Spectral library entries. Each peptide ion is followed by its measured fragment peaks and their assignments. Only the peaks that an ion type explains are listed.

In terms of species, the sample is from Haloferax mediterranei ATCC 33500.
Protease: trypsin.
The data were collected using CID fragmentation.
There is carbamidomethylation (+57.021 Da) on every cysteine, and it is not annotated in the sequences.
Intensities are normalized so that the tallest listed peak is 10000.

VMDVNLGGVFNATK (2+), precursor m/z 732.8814
72.079 ... 7549 [imm V]; 86.097 ... 1404 [imm L/I]; 203.122 ... 5454 [a2+]; 231.117 ... 4868 [b2+]; 248.158 ... 3601 [y2+]; 319.196 ... 2610 [y3+]; 342.178 ... 2018 [NLGG internal]; 346.143 ... 7534 [b3+];
445.209 ... 1823 [b4+]; 542.231 ... 1562 [b5-NH3+]; 672.332 ... 1877 [b6+]; 683.342 ... 1619 [y13++]; 724.369 ... 3218 [prec-NH3++]; 736.401 ... 2144 [y7+]; 793.417 ... 10000 [y8+]; 906.509 ... 3904 [y9+];
1020.549 ... 3745 [y10+]
Match confidence: near certain

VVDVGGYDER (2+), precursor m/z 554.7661
72.080 ... 7959 [imm V]; 171.149 ... 10000 [a2+]; 199.144 ... 6704 [b2+]; 286.176 ... 396 [a3+]; 314.171 ... 5405 [b3+]; 371.187 ... 1488 [VDVG internal]; 413.234 ... 1210 [b4+]; 419.179 ... 391 [y3+];
447.184 ... 497 [y8-NH3++]; 470.262 ... 1179 [b5+]; 545.765 ... 1171 [prec-H2O++]; 639.265 ... 841 [y5+]; 696.288 ... 4465 [y6+]; 795.358 ... 2830 [y7+]; 910.382 ... 5874 [y8+]; 1009.452 ... 649 [y9+]
Match confidence: near certain

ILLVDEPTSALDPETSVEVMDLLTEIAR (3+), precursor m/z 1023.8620
70.065 ... 4509 [imm P]; 72.081 ... 10000 [imm V]; 175.119 ... 3845 [y1+]; 199.177 ... 4189 [a2+]; 227.100 ... 5225 [EP internal]; 227.174 ... 5889 [b2+]; 246.156 ... 7339 [y2+]; 316.149 ... 2135 [SVE internal];
340.257 ... 4285 [b3+]; 441.266 ... 2021 [LLVD internal]; 488.280 ... 8169 [y4+]; 589.330 ... 7896 [y5+]; 683.393 ... 5977 [b6+]; 702.410 ... 7705 [y6+]; 815.491 ... 2742 [y7+]; 930.515 ... 4417 [y8+];
1039.563 ... 1815 [b10+]; 1061.550 ... 4675 [y9+]; 1152.657 ... 2465 [b11+]; 1160.624 ... 4048 [y10+]; 1194.094 ... 2203 [y22++]; 1267.671 ... 4595 [b12+]; 1289.668 ... 5107 [y11+]
Match confidence: near certain